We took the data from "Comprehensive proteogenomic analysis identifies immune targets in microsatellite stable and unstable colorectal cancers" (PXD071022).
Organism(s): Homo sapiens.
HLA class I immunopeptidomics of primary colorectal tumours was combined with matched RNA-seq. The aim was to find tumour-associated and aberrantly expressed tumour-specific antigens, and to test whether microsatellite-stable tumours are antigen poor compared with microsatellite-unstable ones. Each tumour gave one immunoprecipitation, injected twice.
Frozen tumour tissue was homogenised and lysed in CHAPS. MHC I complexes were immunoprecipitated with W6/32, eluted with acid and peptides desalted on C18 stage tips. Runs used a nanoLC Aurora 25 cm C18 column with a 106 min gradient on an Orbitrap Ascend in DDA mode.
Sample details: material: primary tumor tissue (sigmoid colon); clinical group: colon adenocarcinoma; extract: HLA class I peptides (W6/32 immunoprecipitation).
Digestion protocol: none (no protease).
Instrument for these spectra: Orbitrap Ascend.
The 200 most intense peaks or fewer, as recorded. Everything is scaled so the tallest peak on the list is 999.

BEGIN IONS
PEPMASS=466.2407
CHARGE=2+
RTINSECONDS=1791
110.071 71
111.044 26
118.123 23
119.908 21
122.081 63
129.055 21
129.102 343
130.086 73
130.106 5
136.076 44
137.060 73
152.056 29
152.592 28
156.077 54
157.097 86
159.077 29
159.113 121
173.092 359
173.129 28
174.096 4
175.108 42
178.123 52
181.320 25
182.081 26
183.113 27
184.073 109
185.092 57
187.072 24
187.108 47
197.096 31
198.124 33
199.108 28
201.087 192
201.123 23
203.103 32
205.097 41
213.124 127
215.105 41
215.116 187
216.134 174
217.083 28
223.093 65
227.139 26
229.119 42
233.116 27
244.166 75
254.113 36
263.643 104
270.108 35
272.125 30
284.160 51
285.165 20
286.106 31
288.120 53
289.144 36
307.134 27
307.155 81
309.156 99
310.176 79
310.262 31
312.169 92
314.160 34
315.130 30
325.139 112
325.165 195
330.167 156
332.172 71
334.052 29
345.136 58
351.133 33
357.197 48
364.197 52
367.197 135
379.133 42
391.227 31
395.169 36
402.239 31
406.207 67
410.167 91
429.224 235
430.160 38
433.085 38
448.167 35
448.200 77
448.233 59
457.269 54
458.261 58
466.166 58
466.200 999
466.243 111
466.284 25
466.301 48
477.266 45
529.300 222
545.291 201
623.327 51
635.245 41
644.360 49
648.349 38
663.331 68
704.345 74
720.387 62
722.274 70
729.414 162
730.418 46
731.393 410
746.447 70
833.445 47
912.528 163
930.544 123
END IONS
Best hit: AESVSKPDV
Match probability: 0.99
PTMs: none
Molecular formula: C39H66N10O16
Share of listed intensity explained: 20%
Bonds covered: 6 of 8
Neutral mass: 930.467 Da
Fragment assignments:
mz,ion
173.092,a2
174.096,a2 iso1
201.087,b2
215.105,y2-18
233.116,y2
270.108,b3-18
288.120,b3
330.167,y3
357.197,y7-18^2
458.261,y4
466.243,precursor^2
545.291,y5
644.360,y6
731.393,y7